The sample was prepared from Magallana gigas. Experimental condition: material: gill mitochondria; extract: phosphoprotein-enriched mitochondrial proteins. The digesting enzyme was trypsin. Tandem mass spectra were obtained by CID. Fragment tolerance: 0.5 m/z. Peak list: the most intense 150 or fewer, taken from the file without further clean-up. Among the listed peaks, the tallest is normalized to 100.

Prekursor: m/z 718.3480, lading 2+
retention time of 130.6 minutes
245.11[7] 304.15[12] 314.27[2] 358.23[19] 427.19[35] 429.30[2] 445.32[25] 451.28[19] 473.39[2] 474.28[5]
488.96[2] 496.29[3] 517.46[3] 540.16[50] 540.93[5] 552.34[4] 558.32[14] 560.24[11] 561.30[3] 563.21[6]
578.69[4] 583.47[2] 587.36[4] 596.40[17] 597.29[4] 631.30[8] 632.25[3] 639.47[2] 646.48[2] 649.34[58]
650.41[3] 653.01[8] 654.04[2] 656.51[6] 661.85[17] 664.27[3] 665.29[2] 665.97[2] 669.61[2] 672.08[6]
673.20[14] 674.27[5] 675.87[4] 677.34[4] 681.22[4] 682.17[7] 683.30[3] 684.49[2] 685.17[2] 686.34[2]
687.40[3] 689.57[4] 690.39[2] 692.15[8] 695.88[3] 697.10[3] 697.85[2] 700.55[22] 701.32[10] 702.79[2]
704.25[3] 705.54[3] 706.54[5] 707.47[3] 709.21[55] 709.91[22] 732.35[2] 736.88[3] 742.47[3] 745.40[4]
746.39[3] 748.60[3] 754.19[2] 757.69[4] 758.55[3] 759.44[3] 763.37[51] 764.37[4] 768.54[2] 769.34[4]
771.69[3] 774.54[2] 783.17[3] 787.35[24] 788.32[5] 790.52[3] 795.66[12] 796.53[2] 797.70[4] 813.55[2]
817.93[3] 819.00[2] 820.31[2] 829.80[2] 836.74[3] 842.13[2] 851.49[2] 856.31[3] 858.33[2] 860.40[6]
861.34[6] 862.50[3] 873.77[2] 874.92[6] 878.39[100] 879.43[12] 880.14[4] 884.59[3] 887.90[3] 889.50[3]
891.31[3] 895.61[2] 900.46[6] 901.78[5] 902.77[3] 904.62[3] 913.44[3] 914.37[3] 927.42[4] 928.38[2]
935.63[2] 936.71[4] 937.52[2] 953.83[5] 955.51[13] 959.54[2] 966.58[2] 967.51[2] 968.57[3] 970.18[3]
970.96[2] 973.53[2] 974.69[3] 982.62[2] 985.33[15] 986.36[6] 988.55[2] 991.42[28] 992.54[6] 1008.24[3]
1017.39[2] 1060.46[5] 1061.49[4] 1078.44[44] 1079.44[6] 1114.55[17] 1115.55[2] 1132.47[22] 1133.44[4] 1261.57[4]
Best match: [+42.0106]-AMLSLDNPTFER
Estimated probability: 0.99
Modified residues: acetylation on the N-terminus | Molecular formula: C62H98N16O21S | Theoretical neutral mass: 1434.6813 Da | Bonds covered: 11 of 11 | Source protein: Microsomal glutathione S-transferase 1 (A0A8W8LAE1) | Position in protein: 2-13 | Residues whose order the peaks leave open: none
Annotated peaks: 245.11 b2 | 304.15 y2 | 358.23 b3 | 427.19 b4-H2O | 445.32 b4 | 451.28 y3 | 540.16 y9++ or b5-H2O | 552.34 y4 | 558.32 b5 | 596.40 y10++ | 649.34 y5 | 650.41 y5 isotope | 661.85 y11++ | 673.20 b6 | 674.27 b6 isotope | 709.21 precursor-H2O++ | 745.40 y6-H2O | 763.37 y6 | 764.37 y6 isotope | 769.34 b7-H2O | 787.35 b7 | 788.32 b7 isotope | 860.40 y7-H2O | 878.39 y7 | 879.43 y7 isotope | 967.51 b9-H2O | 985.33 b9 | 986.36 b9 isotope | 991.42 y8 | 992.54 y8 isotope | 1060.46 y9-H2O | 1078.44 y9 | 1079.44 y9 isotope | 1114.55 b10-H2O | 1132.47 b10 | 1133.44 b10 isotope | 1261.57 b11